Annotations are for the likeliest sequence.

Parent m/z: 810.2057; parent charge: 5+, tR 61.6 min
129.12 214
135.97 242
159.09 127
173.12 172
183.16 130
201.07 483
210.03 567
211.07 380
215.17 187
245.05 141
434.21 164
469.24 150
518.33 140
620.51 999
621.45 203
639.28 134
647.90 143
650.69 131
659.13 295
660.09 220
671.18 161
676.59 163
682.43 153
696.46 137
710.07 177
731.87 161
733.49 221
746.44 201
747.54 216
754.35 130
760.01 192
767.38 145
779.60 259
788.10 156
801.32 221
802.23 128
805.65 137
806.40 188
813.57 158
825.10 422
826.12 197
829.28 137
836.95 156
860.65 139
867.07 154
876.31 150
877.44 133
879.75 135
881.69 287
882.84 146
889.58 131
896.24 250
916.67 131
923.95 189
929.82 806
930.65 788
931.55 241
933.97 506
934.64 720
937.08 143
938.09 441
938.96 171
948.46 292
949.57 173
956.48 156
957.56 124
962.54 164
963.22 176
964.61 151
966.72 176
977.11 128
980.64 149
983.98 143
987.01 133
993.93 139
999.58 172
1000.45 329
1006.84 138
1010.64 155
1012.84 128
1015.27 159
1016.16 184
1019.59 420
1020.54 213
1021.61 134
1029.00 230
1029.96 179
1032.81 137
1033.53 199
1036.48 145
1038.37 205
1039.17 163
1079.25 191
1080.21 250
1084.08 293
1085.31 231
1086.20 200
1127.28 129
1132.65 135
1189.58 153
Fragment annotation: 434.21 -> y4; 620.51 -> y6 +SV; 733.49 -> y7 +I; 1033.53 -> y9 +HY; 1132.65 -> y10 +V; 1189.58 -> y11 +G; 825.10 -> y15^2; 1015.27 -> y19^2; 938.09 -> y26^3; 201.07 -> b2 +EA; 934.64 -> b8; 183.16 -> b2-H2O; 173.12 -> a2; 1038.37 -> b18^2 or y28^3; 135.97 -> imm. Y; 159.09 -> imm. W; 621.45 -> y6 isotope
Proposed sequence: EALPSWLHWDSQSHTLEGLPLDTDKGVHYISVSATR at M+1
Conf.: 75%
Not ruled out: EALPSWLHWDSQ[Deamidated]SHTLEGLPLDTDKGVHYISVSATR (prob. 10%)
Protein match: Dystroglycan 1 (DAG1, Q14118)
Location: 102-137
Organism: Homo sapiens
Precursor neutral mass: 4045.992 Da (M+1 peak)

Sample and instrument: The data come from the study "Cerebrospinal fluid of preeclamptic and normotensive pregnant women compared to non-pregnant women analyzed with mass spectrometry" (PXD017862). Organism(s): Homo sapiens. The study asks whether pregnancy-related proteins in cerebrospinal fluid are associated with preeclampsia. CSF collected at spinal anesthesia from preeclamptic women, normotensive pregnant women and non-pregnant women was compared by label-free proteomics. The sample: material: cerebrospinal fluid; clinical group: non-pregnant. The proteins were cleaved with trypsin. Instrument = Orbitrap Fusion Lumos; fragmentation = HCD. Low-resolution MS/MS; allow 0.5 m/z on fragment masses.